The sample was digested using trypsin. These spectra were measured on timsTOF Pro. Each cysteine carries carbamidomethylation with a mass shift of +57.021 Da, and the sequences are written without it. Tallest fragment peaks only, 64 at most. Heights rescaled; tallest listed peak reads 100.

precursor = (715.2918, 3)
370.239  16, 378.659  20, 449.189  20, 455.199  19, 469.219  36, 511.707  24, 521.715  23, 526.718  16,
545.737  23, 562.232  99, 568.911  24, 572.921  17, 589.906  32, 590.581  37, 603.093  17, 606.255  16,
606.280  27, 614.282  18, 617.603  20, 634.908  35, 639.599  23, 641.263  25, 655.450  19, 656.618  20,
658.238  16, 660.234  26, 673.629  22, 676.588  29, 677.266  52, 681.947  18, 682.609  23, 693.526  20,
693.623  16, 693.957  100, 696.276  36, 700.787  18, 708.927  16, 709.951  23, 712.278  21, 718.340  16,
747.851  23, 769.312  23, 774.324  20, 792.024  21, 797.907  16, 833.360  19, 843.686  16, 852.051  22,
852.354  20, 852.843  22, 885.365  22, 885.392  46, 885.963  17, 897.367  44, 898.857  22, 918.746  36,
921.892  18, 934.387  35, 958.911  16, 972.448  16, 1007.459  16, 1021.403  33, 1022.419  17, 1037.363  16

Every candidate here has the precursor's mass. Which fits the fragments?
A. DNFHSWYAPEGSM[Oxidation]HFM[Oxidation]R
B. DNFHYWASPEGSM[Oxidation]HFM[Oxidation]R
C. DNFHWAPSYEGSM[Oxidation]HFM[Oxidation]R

Choice B, DNFHYWASPEGSM[Oxidation]HFM[Oxidation]R. How many b and y ions match? 7 for A, 10 for B and 5 for C.

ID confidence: 0.99
Annotation: 449.189 (y7 2+) | 469.219 (y3) | 562.232 (y9 2+) | 606.280 (y4) | 641.263 (y11 2+) | 660.234 (b5-NH3) | 677.266 (b5) | 693.957 (p-CH4SO 3+) | 696.276 (b12 2+) | 897.367 (y7) | 934.387 (b7) | 1021.403 (b8)